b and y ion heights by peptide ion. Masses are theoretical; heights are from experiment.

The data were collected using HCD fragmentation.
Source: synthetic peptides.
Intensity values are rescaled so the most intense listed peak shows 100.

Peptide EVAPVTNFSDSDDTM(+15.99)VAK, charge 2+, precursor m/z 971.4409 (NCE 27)
147.113 | 4 y1; 218.150 | 7 y2; 229.118 | 11 b2; 300.155 | 6 b3; 317.218 | 3 y3;
397.208 | 2 b4; 464.254 | 2 y4; 496.277 | 5 b5; 565.301 | 6 y5; 597.324 | 3 b6;
680.328 | 4 y6; 711.367 | 1 b7; 723.806 | 4 y13(2+); 795.355 | 2 y7; 821.867 | 100 y15(2+);
857.385 | 36 y16(2+); 882.387 | 8 y8; 997.414 | 9 y9; 1084.446 | 28 y10; 1231.515 | 15 y11;
1345.558 | 15 y12; 1446.605 | 25 y13; 1545.674 | 3 y14; 1625.664 | 1 b15; 1642.726 | 12 y15

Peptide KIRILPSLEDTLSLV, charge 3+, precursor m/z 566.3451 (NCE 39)
118.086 | 66 y1; 231.170 | 42 y2; 242.186 | 3 b2; 312.731 | 3 b5(2+); 318.202 | 3 y3;
361.258 | 7 b6(2+); 398.287 | 8 b3; 404.774 | 13 b7(2+); 461.316 | 33 b8(2+); 511.371 | 8 b4;
525.837 | 40 b9(2+); 583.351 | 100 b10(2+); 624.456 | 63 b5; 633.874 | 62 b11(2+); 690.417 | 6 b12(2+);
721.508 | 3 b6; 733.932 | 6 b13(2+); 808.540 | 18 b7; 921.624 | 30 b8; 1050.667 | 25 b9;
1165.694 | 28 b10; 1266.742 | 8 b11

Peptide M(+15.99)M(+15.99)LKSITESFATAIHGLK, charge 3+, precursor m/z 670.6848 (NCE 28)
147.113 | 26 y1; 295.078 | 13 b2; 317.218 | 14 y3; 319.703 | 7 y6(2+); 370.227 | 20 y7(2+);
405.745 | 24 y8(2+); 408.162 | 13 b3; 454.277 | 24 y4; 479.279 | 14 y9(2+); 483.735 | 14 b8(2+);
522.795 | 10 y10(2+); 527.251 | 36 b9(2+); 567.361 | 13 y5; 600.786 | 15 b10(2+); 623.289 | 12 b5;
636.304 | 9 b11(2+); 638.398 | 36 y6; 686.828 | 10 b12(2+); 694.383 | 55 y13(2+); 736.373 | 11 b6;
739.446 | 89 y7; 810.483 | 100 y8; 837.421 | 14 b7; 847.418 | 21 b15(2+); 858.488 | 9 y16(2+);
957.552 | 36 y9; 966.463 | 14 b8; 1044.584 | 25 y10; 1053.495 | 19 b9

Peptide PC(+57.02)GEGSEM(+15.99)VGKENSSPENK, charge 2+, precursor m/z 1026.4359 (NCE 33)
258.091 | 42 b2; 261.156 | 41 y2; 315.112 | 17 b3; 444.155 | 43 b4; 487.251 | 100 y4;
574.283 | 29 y5; 661.315 | 9 y6; 717.251 | 21 b7; 775.358 | 22 y7; 864.286 | 17 b8;
896.362 | 6 b17(2+); 897.894 | 31 y17(2+); 904.401 | 22 y8; 953.383 | 9 b18(2+); 963.355 | 26 b9;
977.909 | 34 y18(2+); 1032.496 | 5 y9; 1089.517 | 46 y10; 1188.585 | 17 y11; 1565.621 | 8 b15

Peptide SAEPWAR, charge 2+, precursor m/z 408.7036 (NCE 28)
159.076 | 43 b2; 175.119 | 11 y1; 246.156 | 13 y2; 265.148 | 33 y4(2+); 288.119 | 8 b3;
432.235 | 10 y3; 529.288 | 100 y4; 658.331 | 23 y5; 729.368 | 2 y6

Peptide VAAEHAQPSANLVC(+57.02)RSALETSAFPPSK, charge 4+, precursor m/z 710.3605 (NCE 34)
147.113 | 15 y1; 171.113 | 17 b2; 234.145 | 3 y2; 242.150 | 6 b3; 331.198 | 15 y3;
354.177 | 3 b7(2+); 428.250 | 100 y4; 446.220 | 4 b9(2+); 508.251 | 6 b5; 538.760 | 6 b11(2+);
575.319 | 14 y5; 579.289 | 12 b6; 595.302 | 11 b12(2+); 646.356 | 11 y6; 707.347 | 34 b7;
711.365 | 57 y20(3+); 733.388 | 14 y7; 775.885 | 4 y14(2+); 823.417 | 4 y23(3+); 825.419 | 21 y15(2+);
834.436 | 12 y8; 846.418 | 5 b16(2+); 881.936 | 12 b17(2+); 938.478 | 5 b18(2+); 938.983 | 10 y17(2+);
962.469 | 5 b10; 963.478 | 8 y9; 1003.000 | 9 b19(2+); 1066.544 | 8 y20(2+); 1234.631 | 5 y12

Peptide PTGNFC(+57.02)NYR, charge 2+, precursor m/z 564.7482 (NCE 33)
175.119 | 33 y1; 199.108 | 29 b2; 256.129 | 6 b3; 338.182 | 9 y2; 370.172 | 7 b4;
380.166 | 3 y5(2+); 452.225 | 13 y3; 612.256 | 34 y4; 759.324 | 27 y5; 873.367 | 17 y6;
930.389 | 100 y7; 1031.436 | 94 y8

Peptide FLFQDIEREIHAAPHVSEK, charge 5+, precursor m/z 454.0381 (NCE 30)
147.113 | 33 y1; 261.160 | 34 b2; 325.838 | 6 y9(3+); 348.687 | 34 y6(2+); 363.187 | 36 y3;
363.533 | 6 y10(3+); 419.725 | 7 y8(2+); 462.256 | 30 y4; 488.254 | 22 y9(2+); 536.287 | 6 b4;
539.290 | 27 y14(3+); 544.796 | 9 y10(2+); 577.632 | 100 y15(3+); 599.315 | 16 y5; 609.317 | 9 y11(2+);
620.318 | 74 y16(3+); 669.341 | 42 y17(3+); 696.367 | 67 y6; 767.405 | 17 y7; 838.442 | 29 y8;
865.945 | 8 y15(2+)